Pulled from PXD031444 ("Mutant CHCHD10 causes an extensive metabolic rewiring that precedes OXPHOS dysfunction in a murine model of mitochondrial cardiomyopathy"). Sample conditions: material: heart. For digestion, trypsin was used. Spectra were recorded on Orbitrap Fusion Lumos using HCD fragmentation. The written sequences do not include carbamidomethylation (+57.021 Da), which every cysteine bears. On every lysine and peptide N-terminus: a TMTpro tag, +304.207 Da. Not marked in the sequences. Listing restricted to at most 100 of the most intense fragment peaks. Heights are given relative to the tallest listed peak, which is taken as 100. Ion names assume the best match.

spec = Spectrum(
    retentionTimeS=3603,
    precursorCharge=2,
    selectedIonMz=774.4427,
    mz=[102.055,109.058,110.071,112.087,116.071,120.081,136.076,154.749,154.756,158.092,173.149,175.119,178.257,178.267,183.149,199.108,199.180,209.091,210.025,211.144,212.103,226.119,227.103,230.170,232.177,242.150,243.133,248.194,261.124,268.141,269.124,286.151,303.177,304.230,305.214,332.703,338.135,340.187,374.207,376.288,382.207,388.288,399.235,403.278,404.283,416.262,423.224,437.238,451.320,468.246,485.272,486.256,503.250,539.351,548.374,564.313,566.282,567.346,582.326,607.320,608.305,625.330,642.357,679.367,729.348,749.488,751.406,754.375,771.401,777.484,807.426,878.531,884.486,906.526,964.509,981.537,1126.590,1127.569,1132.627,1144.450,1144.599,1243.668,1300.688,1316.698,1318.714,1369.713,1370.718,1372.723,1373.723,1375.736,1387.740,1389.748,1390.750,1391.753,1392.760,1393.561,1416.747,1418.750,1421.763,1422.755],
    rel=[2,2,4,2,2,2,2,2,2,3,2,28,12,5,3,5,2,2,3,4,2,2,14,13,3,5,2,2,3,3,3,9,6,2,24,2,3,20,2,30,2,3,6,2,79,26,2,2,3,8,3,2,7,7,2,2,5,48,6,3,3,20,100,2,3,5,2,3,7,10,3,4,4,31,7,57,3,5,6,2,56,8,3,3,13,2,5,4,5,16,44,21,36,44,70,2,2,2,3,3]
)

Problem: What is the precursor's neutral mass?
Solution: 1546.871 Da [(m/z − 1.00728) × 2].

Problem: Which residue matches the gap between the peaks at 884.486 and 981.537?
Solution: Gap 97.051: proline (P), residue mass 97.053.

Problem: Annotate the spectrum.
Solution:
- 175.12: y1
- 303.18: y2
- 416.26: y3
- 642.36: y5
- 771.40: y6
- 884.49: y7
- 981.54: y8
- 1144.60: y9
- 404.28: b1
- 567.35: b2
- 777.48: b4
- 906.53: b5
- 1132.63: b7
- 158.09: y1-NH3
- 286.15: y2-NH3
- 399.24: y3-NH3
- 625.33: y5-NH3
- 754.38: y6-NH3
- 964.51: y8-NH3
- 1126.59: y9-H2O
- 1127.57: y9-NH3
- 376.29: a1
- 539.35: a2
- 749.49: a4
- 878.53: a5
- 183.15: int(PL-CO)
- 199.11: int(EP-CO)
- 209.09: int(EP-H2O)
- 211.14: int(PL)
- 227.10: int(EP)
- 242.15: int(LQ)
- 243.13: int(LE)
- 261.12: int(YP)
- 340.19: int(PLE)
- 374.21: int(YPL)
- 437.24: int(PLEP)
- 468.25: int(PELQ)
- 503.25: int(YPLE)
- 566.28: int(PLEPE)
- 679.37: int(PLEPEL)
- 102.06: imm E
- 112.09: imm R-NH3
- 136.08: imm Y
- 305.21: cleaved tag

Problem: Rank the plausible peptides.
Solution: VYPLEPELQR (confidence 99%)

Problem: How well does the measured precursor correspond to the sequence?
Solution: The theoretical m/z is 774.4413, which gives an error of +1.8 ppm.

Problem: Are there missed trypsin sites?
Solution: None present.